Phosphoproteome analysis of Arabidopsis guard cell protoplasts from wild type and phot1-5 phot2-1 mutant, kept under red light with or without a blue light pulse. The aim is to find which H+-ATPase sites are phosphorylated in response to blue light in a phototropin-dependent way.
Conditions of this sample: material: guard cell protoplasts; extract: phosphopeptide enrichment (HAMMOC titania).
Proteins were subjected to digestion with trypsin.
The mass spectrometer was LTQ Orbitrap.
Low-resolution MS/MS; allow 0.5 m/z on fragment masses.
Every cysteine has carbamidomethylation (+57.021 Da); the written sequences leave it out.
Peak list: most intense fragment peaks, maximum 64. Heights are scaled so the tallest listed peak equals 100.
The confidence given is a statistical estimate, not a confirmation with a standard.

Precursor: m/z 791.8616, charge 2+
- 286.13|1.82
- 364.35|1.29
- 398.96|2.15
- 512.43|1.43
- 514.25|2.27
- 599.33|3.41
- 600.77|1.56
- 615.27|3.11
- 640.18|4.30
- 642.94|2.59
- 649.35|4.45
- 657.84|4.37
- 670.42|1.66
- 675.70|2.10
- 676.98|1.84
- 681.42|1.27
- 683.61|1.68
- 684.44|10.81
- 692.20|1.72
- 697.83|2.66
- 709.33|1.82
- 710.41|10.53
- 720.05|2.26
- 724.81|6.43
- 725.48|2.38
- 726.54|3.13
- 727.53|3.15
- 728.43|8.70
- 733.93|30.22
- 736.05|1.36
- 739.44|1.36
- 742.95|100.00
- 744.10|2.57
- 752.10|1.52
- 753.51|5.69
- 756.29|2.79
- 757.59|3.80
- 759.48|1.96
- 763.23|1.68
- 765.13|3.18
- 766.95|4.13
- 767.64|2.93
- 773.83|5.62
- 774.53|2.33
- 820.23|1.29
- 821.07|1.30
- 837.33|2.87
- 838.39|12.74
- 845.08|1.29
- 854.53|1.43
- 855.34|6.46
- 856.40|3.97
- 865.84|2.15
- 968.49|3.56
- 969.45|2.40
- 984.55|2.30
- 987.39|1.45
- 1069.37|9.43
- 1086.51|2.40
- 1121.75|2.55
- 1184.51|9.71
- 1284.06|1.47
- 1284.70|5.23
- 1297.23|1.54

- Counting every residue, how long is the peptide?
  Number of residues: 13.

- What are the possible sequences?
  GLDIDTIQQHYT(ph)V
Chance of being right: 99%

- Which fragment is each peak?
  precursor-H3PO4++: 742.95
b8-H2O or y6-NH3: 838.39
b12-H3PO4++: 684.44
b7-H2O: 710.41
y9: 1184.51
y8: 1069.37
b7: 728.43
y6: 855.34
b11: 1284.70
y10++: 649.35
y11-H3PO4++: 657.84
y6-H3PO4: 757.59
y7: 968.49
y4: 599.33
b6: 615.27
y6-H2O: 837.33
b10: 1121.75
y9-H3PO4: 1086.51
y7 isotope: 969.45
b9: 984.55
b5: 514.25